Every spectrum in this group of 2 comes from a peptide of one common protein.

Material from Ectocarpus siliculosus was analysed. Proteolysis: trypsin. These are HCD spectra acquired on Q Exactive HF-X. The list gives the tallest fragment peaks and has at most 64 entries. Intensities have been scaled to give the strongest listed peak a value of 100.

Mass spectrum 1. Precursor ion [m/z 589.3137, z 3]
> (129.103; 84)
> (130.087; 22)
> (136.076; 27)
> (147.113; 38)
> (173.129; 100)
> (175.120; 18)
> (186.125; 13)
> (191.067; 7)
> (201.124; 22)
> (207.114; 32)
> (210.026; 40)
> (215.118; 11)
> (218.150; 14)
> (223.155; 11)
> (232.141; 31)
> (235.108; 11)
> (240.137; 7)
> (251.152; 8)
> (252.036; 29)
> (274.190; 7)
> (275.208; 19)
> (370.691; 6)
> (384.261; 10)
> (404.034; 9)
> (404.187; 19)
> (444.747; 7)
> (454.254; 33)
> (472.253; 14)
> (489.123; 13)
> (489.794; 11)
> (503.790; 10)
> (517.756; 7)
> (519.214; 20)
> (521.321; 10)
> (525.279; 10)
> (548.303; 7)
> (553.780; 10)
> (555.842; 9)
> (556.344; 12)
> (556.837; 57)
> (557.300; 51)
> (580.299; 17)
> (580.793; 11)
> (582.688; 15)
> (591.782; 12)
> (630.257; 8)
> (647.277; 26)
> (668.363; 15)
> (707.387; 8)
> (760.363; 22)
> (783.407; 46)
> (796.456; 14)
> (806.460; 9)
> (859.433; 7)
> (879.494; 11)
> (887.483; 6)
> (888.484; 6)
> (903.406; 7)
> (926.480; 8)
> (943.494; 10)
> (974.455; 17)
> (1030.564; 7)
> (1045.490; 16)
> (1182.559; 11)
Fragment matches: 175.120 [y1] | 232.141 [y2] | 404.187 [y4] | 519.214 [y5] | 647.277 [y6] | 760.363 [y7] | 859.433 [y8] | 974.455 [y9] | 1045.490 [y10] | 1182.559 [y11] | 591.782 [y11++] | 783.407 [y15++] | 201.124 [b2] | 454.254 [b9++] | 503.790 [b10++] | 630.257 [y6-NH3] | 240.137 [b3-H2O] | 173.129 [a2] | 384.261 [internal VGKV]
Assignment: TVGKVVHADVLQDGDGR [almost certain]

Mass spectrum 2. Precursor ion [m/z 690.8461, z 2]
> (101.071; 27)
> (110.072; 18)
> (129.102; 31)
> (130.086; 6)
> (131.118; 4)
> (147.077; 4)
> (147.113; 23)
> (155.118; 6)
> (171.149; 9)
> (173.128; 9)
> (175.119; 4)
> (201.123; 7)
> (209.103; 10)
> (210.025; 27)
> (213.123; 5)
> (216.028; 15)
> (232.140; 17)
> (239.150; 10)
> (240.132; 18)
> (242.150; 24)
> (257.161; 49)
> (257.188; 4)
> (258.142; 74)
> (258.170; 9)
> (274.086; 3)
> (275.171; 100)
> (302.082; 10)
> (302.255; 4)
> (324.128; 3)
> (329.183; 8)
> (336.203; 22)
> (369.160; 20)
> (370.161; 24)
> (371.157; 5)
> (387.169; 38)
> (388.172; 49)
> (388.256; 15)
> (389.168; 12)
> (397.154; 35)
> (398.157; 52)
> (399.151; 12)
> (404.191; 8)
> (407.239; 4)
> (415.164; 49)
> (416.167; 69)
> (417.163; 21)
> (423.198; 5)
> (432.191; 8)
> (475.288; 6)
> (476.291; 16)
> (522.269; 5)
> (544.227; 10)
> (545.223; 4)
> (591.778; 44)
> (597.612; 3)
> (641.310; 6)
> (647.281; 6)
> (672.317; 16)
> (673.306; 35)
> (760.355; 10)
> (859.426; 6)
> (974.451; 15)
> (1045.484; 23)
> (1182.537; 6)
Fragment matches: 175.119 [y1] | 232.140 [y2] | 404.191 [y4] | 647.281 [y6] | 760.355 [y7] | 859.426 [y8] | 974.451 [y9] | 1045.484 [y10] | 1182.537 [y11] | 591.778 [y11++] | 641.310 [y12++] | 336.203 [b3] | 407.239 [b4] | 522.269 [b5] | 387.169 [y4-NH3] | 171.149 [a2] | 324.128 [internal HAD] | 423.198 [internal VHAD] | 101.071 [imm(Q)] | 110.072 [imm(H)]
Assignment: VVHADVLQDGDGR [almost certain]

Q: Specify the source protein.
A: RRM domain-containing protein (Esi_0174_0047, D8LGN3).

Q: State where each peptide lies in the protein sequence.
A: TVGKVVHADVLQDGDGR (336-352), VVHADVLQDGDGR (340-352).

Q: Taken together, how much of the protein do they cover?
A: 17 out of 555 residues (3%).